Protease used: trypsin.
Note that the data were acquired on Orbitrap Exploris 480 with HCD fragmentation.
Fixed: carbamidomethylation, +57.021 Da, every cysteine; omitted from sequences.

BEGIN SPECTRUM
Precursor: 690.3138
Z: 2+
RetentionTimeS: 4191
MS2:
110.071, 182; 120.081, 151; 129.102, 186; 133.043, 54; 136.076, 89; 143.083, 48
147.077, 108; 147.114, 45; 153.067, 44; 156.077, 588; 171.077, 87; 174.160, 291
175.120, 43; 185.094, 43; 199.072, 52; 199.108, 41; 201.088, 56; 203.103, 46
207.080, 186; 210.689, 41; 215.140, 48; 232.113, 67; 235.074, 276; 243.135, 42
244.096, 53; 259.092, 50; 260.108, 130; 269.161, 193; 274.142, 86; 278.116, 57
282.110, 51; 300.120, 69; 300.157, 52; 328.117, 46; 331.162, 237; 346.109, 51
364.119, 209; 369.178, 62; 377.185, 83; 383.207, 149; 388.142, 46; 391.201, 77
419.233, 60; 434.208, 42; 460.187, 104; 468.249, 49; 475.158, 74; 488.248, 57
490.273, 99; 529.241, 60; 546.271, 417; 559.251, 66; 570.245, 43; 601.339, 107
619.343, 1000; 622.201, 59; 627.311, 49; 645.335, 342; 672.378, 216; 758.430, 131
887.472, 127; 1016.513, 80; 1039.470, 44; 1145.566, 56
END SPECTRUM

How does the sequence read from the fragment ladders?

Precursor m/z 690.3138, charge 2+, neutral mass 1378.613 Da.

Stepping through the y ions from the C-terminus, beginning from water plus a proton (19.018):
y1 156.077: +137.059 = H
y2 269.161: +113.084 = L/I
y3 383.207: +114.046 = N
y4 546.271: +163.064 = Y
y5 645.335: +99.064 = V
y6 758.430: +113.095 = L/I
y7 887.472: +129.042 = E
y8 1016.513: +129.041 = E
y9 1145.566: +129.053 = E
Last y ion to whole peptide (MH+): 234.05 = a gap that fits M(+15.99) + S (order open)

We read the b series from the N-terminus, starting from a proton (1.007):
b2 235.074: +234.067 = a gap that fits M(+15.99) + S (order open)
b3 364.119: +129.045 = E
b5 622.201: +258.082 = a mass that would fit E + E

These singly charged ions give only part of the sequence: [gap 234.067]EEELVYNLH. I and L are not distinguished.

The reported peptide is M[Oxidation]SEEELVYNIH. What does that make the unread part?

234.067 = M[Oxidation]S (calculated 234.067)
Total: 1378.607 Da calculated, 1378.613 Da from the precursor.

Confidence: firm, 99%
Explained peaks: 110.071 imm H, 136.076 imm Y, 156.077 y1, 171.077 b2-CH4SO, 207.080 a2, 215.140 internal EL-CO, 235.074 b2, 243.135 internal EL, 259.092 internal EE, 269.161 y2, 278.116 internal YN, 300.120 b3-CH4SO, 346.109 b3-H2O, 364.119 b3, 377.185 internal VYN, 383.207 y3, 391.201 internal YNI, 475.158 b4-H2O, 490.273 internal LVYN, 529.241 y4-NH3, 546.271 y4, 622.201 b5, 645.335 y5, 758.430 y6, 887.472 y7, 1016.513 y8, 1145.566 y9